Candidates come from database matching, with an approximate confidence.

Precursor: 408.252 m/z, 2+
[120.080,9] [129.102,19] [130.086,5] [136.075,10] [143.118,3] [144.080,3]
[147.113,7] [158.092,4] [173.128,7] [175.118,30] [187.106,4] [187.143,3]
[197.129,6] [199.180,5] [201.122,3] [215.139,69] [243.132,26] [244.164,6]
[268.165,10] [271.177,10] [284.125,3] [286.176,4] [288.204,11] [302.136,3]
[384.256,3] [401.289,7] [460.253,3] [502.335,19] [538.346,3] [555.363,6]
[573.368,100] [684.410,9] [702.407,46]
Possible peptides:
* LEATLIR (high)
Modifications: none
Backbone bonds with an ion: 6 of 6
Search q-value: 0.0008
Source protein: Dipeptidyl peptidase 2 (Dpp7, Q9EPB1)
Measured neutral mass: 814.489 Da
Order taken from the database: none
Peak identities:
573.368  y5
215.139  a2
702.407  y6
175.118  y1
243.132  b2
502.335  y4
288.204  y2
271.177  y2-NH3
684.410  y6-H2O
401.289  y3
555.363  y5-H2O
158.092  y1-NH3
286.176  a3
384.256  y3-NH3
284.125  int(EAT-H2O)
302.136  int(EAT)

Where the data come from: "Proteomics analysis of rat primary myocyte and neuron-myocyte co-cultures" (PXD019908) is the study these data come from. Material from Rattus norvegicus was analysed. Enzyme: trypsin. Spectra from Q Exactive.